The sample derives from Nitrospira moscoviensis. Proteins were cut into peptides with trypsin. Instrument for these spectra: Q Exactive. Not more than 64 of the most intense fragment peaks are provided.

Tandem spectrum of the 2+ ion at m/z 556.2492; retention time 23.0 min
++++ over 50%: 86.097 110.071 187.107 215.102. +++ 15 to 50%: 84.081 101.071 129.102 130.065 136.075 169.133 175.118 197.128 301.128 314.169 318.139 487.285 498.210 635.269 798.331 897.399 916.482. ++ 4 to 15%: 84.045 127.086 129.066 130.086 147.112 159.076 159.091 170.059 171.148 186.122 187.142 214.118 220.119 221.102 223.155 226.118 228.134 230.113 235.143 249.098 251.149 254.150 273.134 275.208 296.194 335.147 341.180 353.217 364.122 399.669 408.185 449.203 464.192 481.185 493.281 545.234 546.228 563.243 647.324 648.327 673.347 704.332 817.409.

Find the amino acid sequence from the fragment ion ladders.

A neutral mass of 1110.484 Da follows from the precursor at m/z 556.2492 with charge 2+.

y ions: C-terminus first, starting mass water plus a proton (19.018):
y1 175.118: +156.100 = R
y2 335.147: +160.029 = C(+57.02)
y3 498.210: +163.063 = Y
y4 635.269: +137.059 = H
y5 798.331: +163.062 = Y
y6 897.399: +99.068 = V
Delta (MH+ - last y): 214.09 = a gap that fits D + V (order open)

b series | from N-terminus | start H+ (1.007):
b2 215.102: +214.095 = a gap that fits D + V (order open)
b3 314.169: +99.067 = V

These steps get as far as [gap 214.095]VYHYC(cam)R, leaving the gaps open.

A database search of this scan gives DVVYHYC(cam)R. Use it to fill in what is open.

DV weighs 214.095, for the gap of 214.095.
The peptide's calculated mass is 1110.492 Da.

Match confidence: 99%
Assigned peaks:
ion	m/z
a2	187.107
b2	215.102
imm(H)	110.071
y5	798.331
y4	635.269
y4^2	318.139
y3	498.210
imm(Y)	136.075
int(YH)	301.128
y1	175.118
y6	897.399
b3	314.169
y5^2	399.669
y2	335.147
y6^2	449.203
int(YH-CO)	273.134
int(YHY)	464.192
y3-NH3	481.185